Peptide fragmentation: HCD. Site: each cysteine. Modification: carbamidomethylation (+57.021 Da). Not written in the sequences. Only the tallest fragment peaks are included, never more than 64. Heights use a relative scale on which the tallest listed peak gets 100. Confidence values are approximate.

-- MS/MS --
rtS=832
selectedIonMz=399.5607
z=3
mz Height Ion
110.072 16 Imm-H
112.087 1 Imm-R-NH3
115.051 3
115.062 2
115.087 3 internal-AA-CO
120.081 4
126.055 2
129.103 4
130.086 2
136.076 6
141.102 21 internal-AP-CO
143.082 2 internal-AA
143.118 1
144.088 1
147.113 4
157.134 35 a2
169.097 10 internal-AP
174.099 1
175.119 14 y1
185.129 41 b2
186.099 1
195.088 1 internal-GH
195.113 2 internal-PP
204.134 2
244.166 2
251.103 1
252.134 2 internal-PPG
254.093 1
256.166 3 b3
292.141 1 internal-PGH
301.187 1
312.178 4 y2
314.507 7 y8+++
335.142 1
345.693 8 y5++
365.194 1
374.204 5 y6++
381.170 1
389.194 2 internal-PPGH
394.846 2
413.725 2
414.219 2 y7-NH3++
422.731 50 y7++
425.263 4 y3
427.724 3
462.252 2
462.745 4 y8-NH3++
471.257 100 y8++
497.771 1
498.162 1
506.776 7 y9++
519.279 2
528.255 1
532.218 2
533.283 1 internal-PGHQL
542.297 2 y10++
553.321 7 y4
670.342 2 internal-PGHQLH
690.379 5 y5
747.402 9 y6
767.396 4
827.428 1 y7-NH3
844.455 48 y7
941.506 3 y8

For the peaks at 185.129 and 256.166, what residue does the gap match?
The gap is 71.037, which matches alanine (A), residue mass 71.037.

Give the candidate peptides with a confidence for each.
1) LAAPPGHQLHR: near certain, 99%